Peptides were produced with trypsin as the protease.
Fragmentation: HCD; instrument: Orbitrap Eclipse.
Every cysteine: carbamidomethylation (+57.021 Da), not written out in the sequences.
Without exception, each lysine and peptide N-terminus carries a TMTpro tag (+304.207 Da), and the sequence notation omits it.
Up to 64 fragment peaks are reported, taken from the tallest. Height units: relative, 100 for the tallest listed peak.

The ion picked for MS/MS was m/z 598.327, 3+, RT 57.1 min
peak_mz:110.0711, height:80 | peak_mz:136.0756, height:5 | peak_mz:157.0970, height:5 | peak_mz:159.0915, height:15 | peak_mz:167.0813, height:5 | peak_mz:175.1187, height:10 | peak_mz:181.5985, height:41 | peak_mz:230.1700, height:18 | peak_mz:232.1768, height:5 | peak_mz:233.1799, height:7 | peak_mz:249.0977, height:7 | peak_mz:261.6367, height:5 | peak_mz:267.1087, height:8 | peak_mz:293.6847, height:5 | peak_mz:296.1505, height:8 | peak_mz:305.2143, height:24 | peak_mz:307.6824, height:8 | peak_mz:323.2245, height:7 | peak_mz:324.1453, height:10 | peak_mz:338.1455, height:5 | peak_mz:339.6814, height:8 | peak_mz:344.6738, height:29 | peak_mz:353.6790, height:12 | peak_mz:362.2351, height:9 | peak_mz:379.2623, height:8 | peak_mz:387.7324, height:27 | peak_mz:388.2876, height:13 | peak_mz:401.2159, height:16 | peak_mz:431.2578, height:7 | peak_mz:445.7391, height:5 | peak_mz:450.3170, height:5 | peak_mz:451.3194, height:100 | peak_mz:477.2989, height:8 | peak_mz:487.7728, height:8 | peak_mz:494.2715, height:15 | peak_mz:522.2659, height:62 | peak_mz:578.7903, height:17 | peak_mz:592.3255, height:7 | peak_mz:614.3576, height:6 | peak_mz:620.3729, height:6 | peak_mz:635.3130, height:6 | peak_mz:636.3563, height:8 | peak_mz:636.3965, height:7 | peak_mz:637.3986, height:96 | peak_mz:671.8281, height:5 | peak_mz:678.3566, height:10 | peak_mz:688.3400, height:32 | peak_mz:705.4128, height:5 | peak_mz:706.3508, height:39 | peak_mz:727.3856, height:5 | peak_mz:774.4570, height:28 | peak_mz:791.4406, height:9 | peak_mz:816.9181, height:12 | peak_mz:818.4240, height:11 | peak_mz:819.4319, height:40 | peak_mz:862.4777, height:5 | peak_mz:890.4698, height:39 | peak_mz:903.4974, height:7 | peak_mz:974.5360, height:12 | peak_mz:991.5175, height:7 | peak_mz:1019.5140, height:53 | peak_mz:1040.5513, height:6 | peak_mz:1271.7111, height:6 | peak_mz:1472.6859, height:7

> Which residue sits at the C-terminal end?
Residue: lysine (K).

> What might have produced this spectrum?
GCPSLAEHWK 99%

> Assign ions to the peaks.
110.07 Imm-H
159.09 Imm-W
249.10 int EH-H2O
267.11 int EH
296.15 int HW-CO
305.21 cleaved tag
324.15 int HW
338.15 int AEH
362.24 b1
387.73 y3++
451.32 y1
487.77 y5++
494.27 a2
522.27 b2
578.79 b8++
592.33 precursor-H2O+++
620.37 y2-NH3
635.31 int PSLAEH
636.36 y8++
637.40 y2
671.83 b9++
678.36 a4
688.34 b4-H2O
706.35 b4
774.46 y3
791.44 a5
819.43 b5
862.48 a6
890.47 b6
903.50 y4
974.54 y5
991.52 a7
1019.51 b7
1271.71 y8

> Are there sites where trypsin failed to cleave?
The peptide contains none.

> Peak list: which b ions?
b1, b2, b4, b5, b6, b7, b8 and b9.

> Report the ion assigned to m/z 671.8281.
At m/z 671.8281: b9++, corresponding to the first 9 residues (GCPSLAEHW), charge 2+.